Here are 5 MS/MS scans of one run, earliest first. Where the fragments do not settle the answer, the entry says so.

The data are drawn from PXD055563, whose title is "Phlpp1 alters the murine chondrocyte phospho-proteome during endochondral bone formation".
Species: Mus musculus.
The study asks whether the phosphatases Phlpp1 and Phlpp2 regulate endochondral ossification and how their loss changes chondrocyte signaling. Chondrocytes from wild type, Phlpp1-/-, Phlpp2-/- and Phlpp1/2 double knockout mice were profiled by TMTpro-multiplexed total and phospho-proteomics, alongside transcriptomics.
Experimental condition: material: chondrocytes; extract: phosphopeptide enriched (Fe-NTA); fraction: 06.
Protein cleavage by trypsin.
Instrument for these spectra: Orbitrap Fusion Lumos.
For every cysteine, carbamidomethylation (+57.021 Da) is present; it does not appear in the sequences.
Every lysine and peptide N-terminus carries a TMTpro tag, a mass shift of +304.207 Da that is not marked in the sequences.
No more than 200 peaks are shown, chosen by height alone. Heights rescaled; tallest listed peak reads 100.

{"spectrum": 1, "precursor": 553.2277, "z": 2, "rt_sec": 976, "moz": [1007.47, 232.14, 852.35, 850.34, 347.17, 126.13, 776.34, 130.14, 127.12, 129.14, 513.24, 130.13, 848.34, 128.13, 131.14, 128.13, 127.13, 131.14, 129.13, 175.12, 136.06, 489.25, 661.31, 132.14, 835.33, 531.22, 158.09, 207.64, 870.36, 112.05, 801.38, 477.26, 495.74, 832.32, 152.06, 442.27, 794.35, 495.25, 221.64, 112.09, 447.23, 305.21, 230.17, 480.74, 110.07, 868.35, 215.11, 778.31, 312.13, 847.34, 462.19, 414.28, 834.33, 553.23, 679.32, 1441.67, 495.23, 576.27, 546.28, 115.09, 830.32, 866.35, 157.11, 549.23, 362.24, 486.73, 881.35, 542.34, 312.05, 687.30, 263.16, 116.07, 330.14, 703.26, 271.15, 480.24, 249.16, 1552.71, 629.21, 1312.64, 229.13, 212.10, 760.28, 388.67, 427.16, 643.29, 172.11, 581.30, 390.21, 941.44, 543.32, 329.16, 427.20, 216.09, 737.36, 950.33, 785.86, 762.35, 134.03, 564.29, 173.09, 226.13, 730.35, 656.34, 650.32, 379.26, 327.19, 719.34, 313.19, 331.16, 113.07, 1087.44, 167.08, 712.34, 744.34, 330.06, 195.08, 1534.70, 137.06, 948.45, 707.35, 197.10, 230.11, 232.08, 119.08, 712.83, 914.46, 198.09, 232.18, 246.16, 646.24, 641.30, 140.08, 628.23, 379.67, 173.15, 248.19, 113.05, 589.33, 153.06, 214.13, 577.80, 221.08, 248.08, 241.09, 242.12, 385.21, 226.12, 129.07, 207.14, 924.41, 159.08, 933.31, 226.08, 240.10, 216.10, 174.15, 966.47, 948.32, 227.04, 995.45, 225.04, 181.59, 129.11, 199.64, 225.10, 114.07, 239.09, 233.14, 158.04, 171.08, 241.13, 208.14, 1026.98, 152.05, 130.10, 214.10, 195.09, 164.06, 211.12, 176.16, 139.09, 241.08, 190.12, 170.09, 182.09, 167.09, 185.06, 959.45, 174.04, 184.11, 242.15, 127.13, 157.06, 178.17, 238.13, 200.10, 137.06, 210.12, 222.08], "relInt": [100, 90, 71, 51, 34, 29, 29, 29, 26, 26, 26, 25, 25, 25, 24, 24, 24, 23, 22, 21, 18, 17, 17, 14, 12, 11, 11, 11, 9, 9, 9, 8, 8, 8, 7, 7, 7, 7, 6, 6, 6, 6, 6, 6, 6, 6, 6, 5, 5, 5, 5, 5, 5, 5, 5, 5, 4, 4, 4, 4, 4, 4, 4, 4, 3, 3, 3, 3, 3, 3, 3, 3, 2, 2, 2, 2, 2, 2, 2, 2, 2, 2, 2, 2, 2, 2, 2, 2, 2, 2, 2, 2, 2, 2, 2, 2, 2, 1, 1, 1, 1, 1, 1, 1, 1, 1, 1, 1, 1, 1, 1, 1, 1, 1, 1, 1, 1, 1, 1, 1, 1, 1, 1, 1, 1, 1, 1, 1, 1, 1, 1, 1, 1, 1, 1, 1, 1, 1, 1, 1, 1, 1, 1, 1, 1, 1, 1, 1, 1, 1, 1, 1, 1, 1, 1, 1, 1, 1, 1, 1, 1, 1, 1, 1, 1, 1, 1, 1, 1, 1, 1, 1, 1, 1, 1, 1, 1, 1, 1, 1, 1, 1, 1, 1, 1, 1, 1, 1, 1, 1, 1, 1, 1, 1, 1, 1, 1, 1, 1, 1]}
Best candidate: GDS(ph)DDGR
Match confidence: fairly high
Other possibilities: -
Elemental formula: C33[13C]7H66N11[15N]2O21P; Observed mass: 1104.441 Da
Identified fragments: y1 (175.12); y2 (232.14); y3 (347.17); y4 (462.19); b1 (362.24); b2 (477.26); y1-18 (157.11); y1-17 (158.09); y2-18 (214.13); y2-17 (215.11); y3-18 (329.16); y3-17 (330.14); y5-98 (531.22); y6-98 (646.24); b3-98 (546.28); b4-98 (661.31); b5-98 (776.34); parent(2+) (553.23); immonium R-17 (112.09); immonium R (129.11); intact tag (305.21); reporter (126.13); reporter (127.12); reporter (127.13); reporter (127.13); reporter (128.13); reporter (128.13); reporter (129.13); reporter (129.14); reporter (130.13); reporter (130.14); reporter (131.14); reporter (131.14); reporter (132.14); y2 iso1 (233.14)

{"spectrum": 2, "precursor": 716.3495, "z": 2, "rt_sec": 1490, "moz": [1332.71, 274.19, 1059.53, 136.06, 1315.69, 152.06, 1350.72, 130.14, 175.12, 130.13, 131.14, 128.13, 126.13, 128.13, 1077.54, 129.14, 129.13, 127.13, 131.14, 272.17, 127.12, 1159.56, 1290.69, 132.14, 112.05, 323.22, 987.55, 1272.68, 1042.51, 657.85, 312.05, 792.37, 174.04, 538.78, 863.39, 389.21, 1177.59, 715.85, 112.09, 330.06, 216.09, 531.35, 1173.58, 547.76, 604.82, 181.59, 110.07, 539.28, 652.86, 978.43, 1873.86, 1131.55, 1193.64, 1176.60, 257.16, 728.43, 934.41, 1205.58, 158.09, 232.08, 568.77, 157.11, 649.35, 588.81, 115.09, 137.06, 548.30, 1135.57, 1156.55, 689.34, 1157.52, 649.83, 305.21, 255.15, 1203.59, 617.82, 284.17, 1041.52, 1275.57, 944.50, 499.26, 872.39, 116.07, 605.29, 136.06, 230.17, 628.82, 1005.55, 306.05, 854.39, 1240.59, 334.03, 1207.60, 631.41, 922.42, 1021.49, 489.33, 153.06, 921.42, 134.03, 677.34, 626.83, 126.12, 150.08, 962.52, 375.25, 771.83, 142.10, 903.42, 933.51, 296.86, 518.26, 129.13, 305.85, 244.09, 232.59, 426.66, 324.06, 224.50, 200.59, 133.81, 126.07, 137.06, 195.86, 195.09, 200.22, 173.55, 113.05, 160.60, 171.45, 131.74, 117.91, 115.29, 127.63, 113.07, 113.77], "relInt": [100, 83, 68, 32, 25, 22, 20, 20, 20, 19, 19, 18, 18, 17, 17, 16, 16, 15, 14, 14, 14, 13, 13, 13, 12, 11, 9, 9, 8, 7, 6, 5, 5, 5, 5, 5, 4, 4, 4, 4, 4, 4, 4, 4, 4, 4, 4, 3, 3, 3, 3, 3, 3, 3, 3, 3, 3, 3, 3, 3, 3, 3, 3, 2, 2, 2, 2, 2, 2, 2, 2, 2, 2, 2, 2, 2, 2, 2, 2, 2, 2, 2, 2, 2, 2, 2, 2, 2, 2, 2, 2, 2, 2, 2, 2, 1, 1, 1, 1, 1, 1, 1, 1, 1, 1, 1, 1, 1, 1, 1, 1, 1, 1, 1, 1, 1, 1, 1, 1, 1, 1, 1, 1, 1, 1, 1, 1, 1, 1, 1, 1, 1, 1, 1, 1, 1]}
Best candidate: ARQS(ph)SEDVR
Match confidence: fairly high
Other possibilities: ARQSS(ph)EDVR [very low]
Elemental formula: C48[13C]7H96N17[15N]2O23P; Observed mass: 1430.684 Da
Identified fragments (top candidate): y1 (175.12); y2 (274.19); y3 (389.21); y4 (518.26); y5 (605.29); y1-18 (157.11); y1-17 (158.09); y2-17 (257.16); immonium R-17 (112.09); intact tag (305.21); reporter (126.12); reporter (126.13); reporter (127.12); reporter (127.13); reporter (128.13); reporter (128.13); reporter (129.13); reporter (129.13); reporter (129.14); reporter (130.13); reporter (130.14); reporter (131.14); reporter (131.14); reporter (132.14)

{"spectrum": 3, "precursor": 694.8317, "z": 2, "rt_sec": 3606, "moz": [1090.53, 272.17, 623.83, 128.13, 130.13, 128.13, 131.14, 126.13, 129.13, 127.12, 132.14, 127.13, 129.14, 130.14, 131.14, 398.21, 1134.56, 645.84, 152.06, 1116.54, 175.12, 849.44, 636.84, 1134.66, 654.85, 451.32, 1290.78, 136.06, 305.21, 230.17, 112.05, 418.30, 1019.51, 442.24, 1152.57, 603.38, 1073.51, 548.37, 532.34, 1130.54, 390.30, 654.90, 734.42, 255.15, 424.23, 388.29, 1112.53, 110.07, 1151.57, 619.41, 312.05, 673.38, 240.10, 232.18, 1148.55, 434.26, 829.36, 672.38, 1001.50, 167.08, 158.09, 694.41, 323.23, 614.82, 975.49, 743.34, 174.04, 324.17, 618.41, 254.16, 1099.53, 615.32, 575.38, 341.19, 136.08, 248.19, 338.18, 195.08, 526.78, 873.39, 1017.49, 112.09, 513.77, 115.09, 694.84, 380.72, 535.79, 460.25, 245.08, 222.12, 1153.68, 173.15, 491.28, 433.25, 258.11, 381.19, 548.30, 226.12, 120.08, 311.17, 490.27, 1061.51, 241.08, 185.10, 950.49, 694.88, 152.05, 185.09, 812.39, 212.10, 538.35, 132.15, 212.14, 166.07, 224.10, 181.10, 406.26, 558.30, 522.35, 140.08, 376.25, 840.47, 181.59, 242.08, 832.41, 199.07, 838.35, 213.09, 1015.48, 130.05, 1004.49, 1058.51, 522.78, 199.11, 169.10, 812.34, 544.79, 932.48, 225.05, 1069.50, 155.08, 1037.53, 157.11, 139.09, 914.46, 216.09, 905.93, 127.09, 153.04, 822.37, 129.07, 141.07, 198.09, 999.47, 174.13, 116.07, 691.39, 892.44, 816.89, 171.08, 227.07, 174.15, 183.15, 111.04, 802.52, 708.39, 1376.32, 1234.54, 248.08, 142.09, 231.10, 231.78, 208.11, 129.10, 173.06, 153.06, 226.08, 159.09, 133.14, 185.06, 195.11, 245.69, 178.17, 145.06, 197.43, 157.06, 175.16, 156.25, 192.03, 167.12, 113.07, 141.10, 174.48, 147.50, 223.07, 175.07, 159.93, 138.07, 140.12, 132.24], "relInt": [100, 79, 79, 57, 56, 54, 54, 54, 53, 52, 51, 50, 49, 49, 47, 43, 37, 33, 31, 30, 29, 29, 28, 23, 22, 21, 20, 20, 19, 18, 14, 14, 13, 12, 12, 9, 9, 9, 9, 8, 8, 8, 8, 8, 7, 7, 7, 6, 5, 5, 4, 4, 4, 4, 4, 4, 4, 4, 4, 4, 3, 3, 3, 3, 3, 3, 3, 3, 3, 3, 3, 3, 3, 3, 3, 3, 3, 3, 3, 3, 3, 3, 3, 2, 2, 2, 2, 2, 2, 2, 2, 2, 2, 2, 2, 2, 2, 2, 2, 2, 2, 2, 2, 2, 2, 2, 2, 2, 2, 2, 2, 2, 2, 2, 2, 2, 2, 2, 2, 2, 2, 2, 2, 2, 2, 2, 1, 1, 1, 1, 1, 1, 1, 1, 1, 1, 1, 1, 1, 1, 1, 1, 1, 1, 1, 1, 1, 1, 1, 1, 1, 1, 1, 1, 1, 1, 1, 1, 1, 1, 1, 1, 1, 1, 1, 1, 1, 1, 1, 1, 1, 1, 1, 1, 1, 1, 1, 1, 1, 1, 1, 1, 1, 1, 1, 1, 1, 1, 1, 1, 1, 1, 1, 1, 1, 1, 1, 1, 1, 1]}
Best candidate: INAMDTS(ph)PR
Match confidence: high
Other possibilities: -
Elemental formula: C48[13C]7H95N14[15N]2O21PS; Observed mass: 1387.649 Da
Identified fragments: y1 (175.12); y2 (272.17); b1 (418.30); b2 (532.34); b3 (603.38); b4 (734.42); b5 (849.44); b6 (950.49); y1-18 (157.11); y1-17 (158.09); y2-18 (254.16); y2-17 (255.15); y3-98 (341.19); y4-98 (442.24); y8-98 (873.39); b5-17 (832.41); b6-18 (932.48); b7-98 (1019.51); a1 (390.30); a3 (575.38); parent-98(2+) (645.84); parent(2+) (694.84); immonium R-17 (112.09); intact tag (305.21); reporter (126.13); reporter (127.12); reporter (127.13); reporter (128.13); reporter (128.13); reporter (129.13); reporter (129.14); reporter (130.13); reporter (130.14); reporter (131.14); reporter (131.14); reporter (132.14); reporter (132.15); reporter (133.14)

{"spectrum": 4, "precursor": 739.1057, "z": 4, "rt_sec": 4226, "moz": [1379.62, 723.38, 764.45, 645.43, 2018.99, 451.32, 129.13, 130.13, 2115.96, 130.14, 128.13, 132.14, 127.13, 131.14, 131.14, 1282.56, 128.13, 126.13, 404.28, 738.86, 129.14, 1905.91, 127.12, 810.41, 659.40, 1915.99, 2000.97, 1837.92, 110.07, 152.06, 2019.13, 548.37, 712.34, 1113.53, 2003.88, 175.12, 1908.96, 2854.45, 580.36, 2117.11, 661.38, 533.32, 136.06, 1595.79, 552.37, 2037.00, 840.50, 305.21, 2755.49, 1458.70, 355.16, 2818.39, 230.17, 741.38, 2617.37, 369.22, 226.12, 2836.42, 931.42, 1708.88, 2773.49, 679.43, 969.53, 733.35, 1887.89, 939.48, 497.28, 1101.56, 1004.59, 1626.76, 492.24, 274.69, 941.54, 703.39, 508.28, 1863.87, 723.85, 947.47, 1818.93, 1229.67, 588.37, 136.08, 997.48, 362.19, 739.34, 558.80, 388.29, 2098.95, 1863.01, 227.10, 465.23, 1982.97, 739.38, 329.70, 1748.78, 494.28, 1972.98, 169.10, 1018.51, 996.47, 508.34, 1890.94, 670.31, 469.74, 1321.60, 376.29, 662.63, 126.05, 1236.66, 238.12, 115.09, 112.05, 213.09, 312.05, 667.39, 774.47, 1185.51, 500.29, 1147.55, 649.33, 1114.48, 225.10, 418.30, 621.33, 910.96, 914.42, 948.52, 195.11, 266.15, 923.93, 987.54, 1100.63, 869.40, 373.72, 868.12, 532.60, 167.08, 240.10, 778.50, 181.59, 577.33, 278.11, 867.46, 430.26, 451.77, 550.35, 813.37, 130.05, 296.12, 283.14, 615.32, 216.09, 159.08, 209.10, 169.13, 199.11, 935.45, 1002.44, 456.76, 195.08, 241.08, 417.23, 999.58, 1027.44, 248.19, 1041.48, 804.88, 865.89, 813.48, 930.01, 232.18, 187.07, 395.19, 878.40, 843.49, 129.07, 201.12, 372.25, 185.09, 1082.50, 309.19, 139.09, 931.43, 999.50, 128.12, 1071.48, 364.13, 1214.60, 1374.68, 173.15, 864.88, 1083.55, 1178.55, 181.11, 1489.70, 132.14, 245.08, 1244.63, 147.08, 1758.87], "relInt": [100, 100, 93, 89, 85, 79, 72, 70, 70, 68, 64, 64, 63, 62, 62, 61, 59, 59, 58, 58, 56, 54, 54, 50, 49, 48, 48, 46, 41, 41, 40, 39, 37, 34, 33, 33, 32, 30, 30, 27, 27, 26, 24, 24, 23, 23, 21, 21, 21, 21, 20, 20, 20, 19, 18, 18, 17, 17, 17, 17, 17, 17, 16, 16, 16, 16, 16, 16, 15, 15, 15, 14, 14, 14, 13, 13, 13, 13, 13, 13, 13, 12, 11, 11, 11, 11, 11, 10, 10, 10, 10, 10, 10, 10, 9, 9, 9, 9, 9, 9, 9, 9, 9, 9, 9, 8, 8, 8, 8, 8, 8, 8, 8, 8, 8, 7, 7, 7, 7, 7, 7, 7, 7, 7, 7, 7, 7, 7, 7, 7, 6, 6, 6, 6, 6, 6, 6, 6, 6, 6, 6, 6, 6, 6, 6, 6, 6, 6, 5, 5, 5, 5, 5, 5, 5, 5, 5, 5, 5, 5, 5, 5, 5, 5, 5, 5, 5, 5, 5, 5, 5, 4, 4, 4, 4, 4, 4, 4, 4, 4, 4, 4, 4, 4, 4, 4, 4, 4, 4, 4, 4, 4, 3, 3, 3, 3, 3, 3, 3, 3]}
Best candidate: VEQLS(ph)SGLEHDNLEAHSPEQPPR
Match confidence: medium
Other possibilities: VEQLSS(ph)GLEHDNLEAHSPEQPPR [very low]
Observed mass: 2952.394 Da
Identified fragments (top candidate): y1 (175.12); y3 (369.22); y4 (497.28); y6 (723.38); y6(2+) (362.19); y7 (810.41); y8 (947.47); y9 (1018.51); y10 (1147.55); y12 (1374.68); y13 (1489.70); y14 (1626.76); y15(2+) (878.40); b1 (404.28); b2 (533.32); b3 (661.38); b4 (774.47); y8-18(2+) (465.23); y14-18(2+) (804.88); y15-18(2+) (869.40); y19-98(2+) (1041.48); b5-98 (843.49); b7-98 (987.54); b8-98 (1100.63); b9-98 (1229.67); b10-18(2+) (723.85); b11-98(2+) (741.38); b12-98 (1595.79); b13-98 (1708.88); b14-98 (1837.92); b15-98 (1908.96); a1 (376.29); int. PEQ (355.16); immonium H (110.07); intact tag (305.21); reporter (126.13); reporter (127.12); reporter (127.13); reporter (128.12); reporter (128.13); reporter (128.13); reporter (129.13); reporter (129.14); reporter (130.13); reporter (130.14); reporter (131.14); reporter (131.14); reporter (132.14); reporter (132.14)

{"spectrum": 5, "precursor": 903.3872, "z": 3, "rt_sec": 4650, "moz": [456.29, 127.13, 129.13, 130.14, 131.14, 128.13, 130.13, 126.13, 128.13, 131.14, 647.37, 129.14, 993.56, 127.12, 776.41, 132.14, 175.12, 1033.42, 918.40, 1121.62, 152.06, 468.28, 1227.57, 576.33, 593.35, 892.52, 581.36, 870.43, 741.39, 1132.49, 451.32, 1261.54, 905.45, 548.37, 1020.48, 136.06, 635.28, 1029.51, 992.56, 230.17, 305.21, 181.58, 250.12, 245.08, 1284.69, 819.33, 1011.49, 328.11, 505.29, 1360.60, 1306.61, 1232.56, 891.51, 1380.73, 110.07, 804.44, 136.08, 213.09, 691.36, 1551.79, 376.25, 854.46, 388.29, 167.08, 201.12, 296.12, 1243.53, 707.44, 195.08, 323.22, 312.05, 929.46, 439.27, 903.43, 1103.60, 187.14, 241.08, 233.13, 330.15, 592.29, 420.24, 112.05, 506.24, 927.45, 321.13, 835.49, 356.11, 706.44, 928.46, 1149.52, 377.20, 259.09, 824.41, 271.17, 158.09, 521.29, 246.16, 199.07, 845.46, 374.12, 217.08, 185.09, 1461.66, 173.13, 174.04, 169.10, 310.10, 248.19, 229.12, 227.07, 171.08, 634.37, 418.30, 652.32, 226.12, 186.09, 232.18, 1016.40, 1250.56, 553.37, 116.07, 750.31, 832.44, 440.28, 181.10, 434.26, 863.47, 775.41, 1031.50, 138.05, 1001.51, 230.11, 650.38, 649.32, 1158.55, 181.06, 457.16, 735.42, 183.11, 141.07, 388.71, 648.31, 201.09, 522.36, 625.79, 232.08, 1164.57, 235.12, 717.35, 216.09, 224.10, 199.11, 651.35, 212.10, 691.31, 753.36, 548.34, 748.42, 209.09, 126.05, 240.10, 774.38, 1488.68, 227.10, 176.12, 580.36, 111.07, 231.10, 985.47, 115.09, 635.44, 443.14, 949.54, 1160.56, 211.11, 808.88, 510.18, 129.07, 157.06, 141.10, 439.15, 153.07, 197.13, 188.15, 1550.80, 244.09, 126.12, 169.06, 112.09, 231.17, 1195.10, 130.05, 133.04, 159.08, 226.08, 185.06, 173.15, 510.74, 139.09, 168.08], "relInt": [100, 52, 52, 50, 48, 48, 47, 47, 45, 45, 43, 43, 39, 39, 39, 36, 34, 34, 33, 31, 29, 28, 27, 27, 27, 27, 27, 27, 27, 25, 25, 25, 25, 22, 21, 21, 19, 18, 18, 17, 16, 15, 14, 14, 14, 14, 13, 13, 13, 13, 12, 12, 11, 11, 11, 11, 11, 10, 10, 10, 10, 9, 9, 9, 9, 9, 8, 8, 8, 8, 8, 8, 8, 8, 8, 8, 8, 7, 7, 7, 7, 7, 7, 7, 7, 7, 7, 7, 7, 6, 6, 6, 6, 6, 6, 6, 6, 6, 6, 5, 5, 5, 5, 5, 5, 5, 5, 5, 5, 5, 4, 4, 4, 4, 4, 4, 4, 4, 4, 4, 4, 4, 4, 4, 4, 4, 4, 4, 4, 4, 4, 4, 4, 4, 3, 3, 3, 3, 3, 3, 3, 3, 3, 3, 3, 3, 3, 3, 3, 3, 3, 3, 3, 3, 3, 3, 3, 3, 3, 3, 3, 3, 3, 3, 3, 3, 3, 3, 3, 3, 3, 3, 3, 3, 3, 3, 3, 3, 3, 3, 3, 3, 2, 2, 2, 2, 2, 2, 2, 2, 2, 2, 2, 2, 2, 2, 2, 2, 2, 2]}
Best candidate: AEAAEEDETVEVDVS(ph)DEEMAR
Match confidence: high
Other possibilities: -
Elemental formula: C100[13C]7H172N25[15N]2O50PS; Observed mass: 2707.140 Da
Identified fragments: y1 (175.12); y2 (246.16); y3 (377.20); y4 (506.24); y5 (635.28); y6 (750.31); b1 (376.25); b2 (505.29); b3 (576.33); b4 (647.37); b5 (776.41); b6 (905.45); b7 (1020.48); b8 (1149.52); b9 (1250.56); y1-17 (158.09); y7-98 (819.33); y8-98 (918.40); y9-98 (1033.42); y10-98 (1132.49); y11-98 (1261.54); y12-98 (1360.60); y13-98 (1461.66); b9-18 (1232.56); a3 (548.34); a5 (748.42); int. EED-18 (356.11); int. EED (374.12); immonium R-17 (112.09); intact tag (305.21); reporter (126.12); reporter (126.13); reporter (127.12); reporter (127.13); reporter (128.13); reporter (128.13); reporter (129.13); reporter (129.14); reporter (130.13); reporter (130.14); reporter (131.14); reporter (131.14); reporter (132.14); y1 iso1 (176.12)